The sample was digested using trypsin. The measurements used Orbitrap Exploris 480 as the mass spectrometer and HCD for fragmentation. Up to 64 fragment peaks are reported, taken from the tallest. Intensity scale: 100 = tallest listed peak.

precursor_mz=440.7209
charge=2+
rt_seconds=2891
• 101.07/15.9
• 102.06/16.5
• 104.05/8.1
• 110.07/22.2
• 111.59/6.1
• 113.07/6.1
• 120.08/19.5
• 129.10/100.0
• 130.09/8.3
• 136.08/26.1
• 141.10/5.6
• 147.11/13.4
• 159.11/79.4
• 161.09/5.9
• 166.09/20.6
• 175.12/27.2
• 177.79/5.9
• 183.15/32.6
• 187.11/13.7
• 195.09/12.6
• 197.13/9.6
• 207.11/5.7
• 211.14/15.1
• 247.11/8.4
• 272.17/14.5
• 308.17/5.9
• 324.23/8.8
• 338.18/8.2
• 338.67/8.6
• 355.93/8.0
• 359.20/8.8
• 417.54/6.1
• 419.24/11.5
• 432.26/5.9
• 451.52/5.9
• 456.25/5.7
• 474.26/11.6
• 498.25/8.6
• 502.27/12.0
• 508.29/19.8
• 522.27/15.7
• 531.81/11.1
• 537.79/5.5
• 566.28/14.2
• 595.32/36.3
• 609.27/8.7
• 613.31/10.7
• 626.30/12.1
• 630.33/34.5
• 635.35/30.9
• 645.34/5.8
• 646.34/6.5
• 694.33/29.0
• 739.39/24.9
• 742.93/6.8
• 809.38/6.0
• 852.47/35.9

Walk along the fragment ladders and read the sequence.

The 2+ precursor at m/z 440.7209 corresponds to a neutral mass of 879.427 Da.

y-ion series, C-terminus onward, starting at 19.018 (water plus a proton):
y1 175.12: +156.10 = R
y2 272.17: +97.05 = P
y3 419.24: +147.07 = F
y4 566.28: +147.04 = M(+15.99)
y5 694.33: +128.05 = Q
From the last y ion to the intact peptide (MH+): 186.10 = perhaps S + V (order unknown)

From a start of one proton (1.007), the b ions read from the N-terminal end:
b2 187.11: +186.10 = perhaps S + V (order unknown)
b(n) 609.27: +422.16 = a gap, left open
From the final b ion to the full peptide (MH+, water subtracted): 253.15 = perhaps P + R (order unknown)

From these steps alone: <gap 186.10>QM[+15.9949]FPR.

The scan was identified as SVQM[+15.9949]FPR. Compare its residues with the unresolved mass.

SV accounts for the 186.10 gap (calc. 186.100).
Whole peptide: calculated 879.427 Da, measured 879.427.

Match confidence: high
Peak assignments:
- 101.07: imm Q
- 104.05: imm M
- 120.08: imm F
- 159.11: a2
- 175.12: y1
- 187.11: b2
- 272.17: y2
- 419.24: y3
- 566.28: y4
- 609.27: b5
- 694.33: y5